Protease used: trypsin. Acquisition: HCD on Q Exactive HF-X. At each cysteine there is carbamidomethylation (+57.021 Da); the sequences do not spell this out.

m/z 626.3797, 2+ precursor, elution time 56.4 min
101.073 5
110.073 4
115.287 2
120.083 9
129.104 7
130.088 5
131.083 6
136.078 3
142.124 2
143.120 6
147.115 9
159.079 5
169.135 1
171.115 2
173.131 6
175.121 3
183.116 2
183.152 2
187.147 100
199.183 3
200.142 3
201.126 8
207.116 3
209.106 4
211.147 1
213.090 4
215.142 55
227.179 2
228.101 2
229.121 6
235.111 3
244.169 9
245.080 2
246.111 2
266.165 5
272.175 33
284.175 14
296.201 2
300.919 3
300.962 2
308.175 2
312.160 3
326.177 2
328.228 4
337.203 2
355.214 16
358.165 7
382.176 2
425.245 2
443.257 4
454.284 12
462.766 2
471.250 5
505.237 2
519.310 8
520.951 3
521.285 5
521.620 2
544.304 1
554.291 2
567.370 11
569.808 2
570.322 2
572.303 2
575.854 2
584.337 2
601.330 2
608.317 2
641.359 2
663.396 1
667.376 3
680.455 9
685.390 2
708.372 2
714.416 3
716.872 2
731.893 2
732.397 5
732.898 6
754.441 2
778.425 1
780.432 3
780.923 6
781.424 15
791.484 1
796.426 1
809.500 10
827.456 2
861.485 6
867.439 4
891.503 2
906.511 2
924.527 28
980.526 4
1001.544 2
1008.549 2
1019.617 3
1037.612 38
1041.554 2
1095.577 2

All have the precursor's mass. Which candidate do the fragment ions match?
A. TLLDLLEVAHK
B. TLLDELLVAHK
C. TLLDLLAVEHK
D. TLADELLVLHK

Which one? B, TLLDELLVAHK. Matched ions (b and y): 13 for A, 17 for B, 11 for C and 6 for D.

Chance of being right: 0.99
Identified fragments:
110.073 immonium H
129.104 y1-H2O
130.088 y1-NH3
143.120 int VA-CO
147.115 y1
171.115 int VA
187.147 a2
199.183 int LL-CO
201.126 int LD-CO
209.106 int AH
215.142 b2
227.179 int LL
229.121 int LD
245.080 int DE
266.165 y2-H2O
284.175 y2
308.175 int VAH
328.228 b3
337.203 y3-H2O
355.214 y3
358.165 int LDE
425.245 b4-H2O
443.257 b4
454.284 y4
462.766 y8(2+)
471.250 int LLDE
519.310 y9(2+)
544.304 a5
554.291 b5-H2O
567.370 y5
572.303 b5
575.854 y10(2+)
667.376 b6-H2O
680.455 y6
685.390 b6
791.484 y7-H2O
809.500 y7
906.511 y8-H2O
924.527 y8
1037.612 y9